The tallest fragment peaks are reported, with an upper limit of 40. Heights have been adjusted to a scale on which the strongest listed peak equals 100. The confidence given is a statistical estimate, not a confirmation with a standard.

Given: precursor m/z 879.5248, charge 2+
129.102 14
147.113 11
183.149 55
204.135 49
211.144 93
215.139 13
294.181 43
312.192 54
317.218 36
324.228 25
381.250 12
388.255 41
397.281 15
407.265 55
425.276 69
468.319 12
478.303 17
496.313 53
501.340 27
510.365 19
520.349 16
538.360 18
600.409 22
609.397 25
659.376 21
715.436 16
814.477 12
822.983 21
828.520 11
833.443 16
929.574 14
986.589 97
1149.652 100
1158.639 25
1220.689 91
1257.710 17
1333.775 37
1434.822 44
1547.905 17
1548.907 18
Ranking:
* IPLTLAYGTLDVLALGK (99%)
Precursor error: +0.7 ppm; Backbone bonds with an ion: 16 of 16; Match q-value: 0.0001; Source protein: Sll0513 protein (sll0513, Q55474); Residues: 243-259; Species: Synechocystis sp.; Measured neutral mass: 1757.035 Da; Order taken from the database: none
Peak labels:
129.102  y1-H2O
147.113  y1
183.149  a2
204.135  y2
211.144  b2
215.139  internal LT
294.181  internal PLT-H2O
312.192  internal PLT
317.218  y3
324.228  b3
388.255  y4
397.281  a4
407.265  b4-H2O
425.276  b4
496.313  internal PLTLA
501.340  y5
510.365  a5
520.349  b5-H2O
538.360  b5
600.409  y6
609.397  b6
659.376  internal PLTLAY
715.436  y7
814.477  y16-NH3++
822.983  y16++
828.520  y8
929.574  y9
986.589  y10
1149.652  y11
1158.639  b11
1220.689  y12
1257.710  b12
1333.775  y13
1434.822  y14
1547.905  y15
1548.907  y15 isotope

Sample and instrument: Organism(s): Synechocystis sp. PCC 6803 substr. GT-I. Experimental condition: strain: PCC 6803 substrain GT-I; material: cells; medium: BG-11; setting: turbidostat photobioreactor, artificial day-night light regime, 7% CO2. The digesting enzyme was trypsin. Precursors were fragmented using HCD; instrument: Q Exactive HF.